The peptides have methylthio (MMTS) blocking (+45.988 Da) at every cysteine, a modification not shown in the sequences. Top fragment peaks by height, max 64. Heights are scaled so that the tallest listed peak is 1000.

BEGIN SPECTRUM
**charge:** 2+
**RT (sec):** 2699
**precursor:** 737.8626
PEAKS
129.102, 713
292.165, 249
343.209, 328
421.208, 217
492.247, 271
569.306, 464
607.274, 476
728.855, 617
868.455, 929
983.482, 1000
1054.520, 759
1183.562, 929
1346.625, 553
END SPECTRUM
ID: KYEAN(deam)GELPEPAR
Conf.: 99%
PTMs: deamidation on N5
Formula: C64H99N17O23
Calculated monoisotopic mass: 1473.7100 Da
Precursor error: +0.5 ppm
Matched intensity: 91%
Cleavages seen: 7 of 12
Protein: Adenosylhomocysteinase (POCTA_138.1.T0090144, A0A8S1SFF9)
Stretches of unproven order: G6-L8, P9-E10, P11-R13
Annotated peaks: {"y9": 983.482, "y8": 868.455, "y11": 1183.562, "y10": 1054.520, "precursor-H2O(2+)": 728.855, "y12": 1346.625, "b5": 607.274, "y5": 569.306, "y3": 343.209, "b4": 492.247, "b2": 292.165, "b3": 421.208}

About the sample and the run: Cleaved with trypsin. What were the spectra measured on? LTQ Orbitrap Elite.